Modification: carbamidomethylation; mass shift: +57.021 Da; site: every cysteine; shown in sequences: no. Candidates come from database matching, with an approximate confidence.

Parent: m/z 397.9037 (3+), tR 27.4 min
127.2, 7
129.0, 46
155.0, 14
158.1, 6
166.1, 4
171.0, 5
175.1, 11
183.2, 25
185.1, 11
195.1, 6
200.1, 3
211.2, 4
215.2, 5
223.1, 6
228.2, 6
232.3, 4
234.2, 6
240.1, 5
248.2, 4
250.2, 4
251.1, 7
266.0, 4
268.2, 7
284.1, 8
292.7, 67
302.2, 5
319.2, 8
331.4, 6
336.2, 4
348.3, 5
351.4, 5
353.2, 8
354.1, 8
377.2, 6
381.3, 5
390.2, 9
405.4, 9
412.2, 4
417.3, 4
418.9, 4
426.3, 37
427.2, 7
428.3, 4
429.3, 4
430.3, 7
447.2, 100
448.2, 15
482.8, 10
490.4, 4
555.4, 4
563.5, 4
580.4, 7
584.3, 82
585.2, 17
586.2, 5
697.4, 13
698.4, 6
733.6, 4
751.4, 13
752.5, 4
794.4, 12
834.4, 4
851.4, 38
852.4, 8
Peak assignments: {"y5": 447.2, "y6": 584.3, "y6 2+": 292.7, "y9": 851.4, "y9 2+": 426.3, "y6 isotope": 585.2, "y5 isotope": 448.2, "y7": 697.4, "y8": 794.4, "y1": 175.1, "y10 2+": 482.8, "y4": 390.2, "y3": 319.2, "y9 isotope": 852.4, "y7 isotope": 698.4, "b2": 228.2, "y1-NH3": 158.1, "y3-NH3": 302.2}
Likeliest peptide: KVIGPIHGASGR (very strong)
Molecular formula: C52H90N18O14
Precursor error: +0.7 ppm
Intensity explained: 58%
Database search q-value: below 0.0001
Precursor neutral mass: 1190.689 Da
Stretches of unproven order: K1-V2, S10-G11

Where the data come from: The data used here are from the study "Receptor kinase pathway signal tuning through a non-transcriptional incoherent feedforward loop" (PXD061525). The sample is from Arabidopsis thaliana. The study asks how CLE45 peptide signalling through the receptor kinase BAM3 regulates its downstream effector MAKR5 in Arabidopsis vascular development. MAKR5-GFP was immunoprecipitated from wild-type or bam3-2 backgrounds after mock or CLE45 treatment in three experiments (roots, seedlings, VISUAL-assay cotyledons). Interactors and MAKR5 phosphorylation were analysed by LC-MS/MS. Recorded for this sample: treatment: CLE45 peptide; material: roots; dose: 20 nM; time: 3 h treatment; extract: anti-GFP immunoprecipitate, gel lane 15-250 kDa. Peptides were produced with trypsin as the protease. Spectra were acquired on Orbitrap Fusion. Fragments were measured at unit resolution, so match them within 0.5 m/z.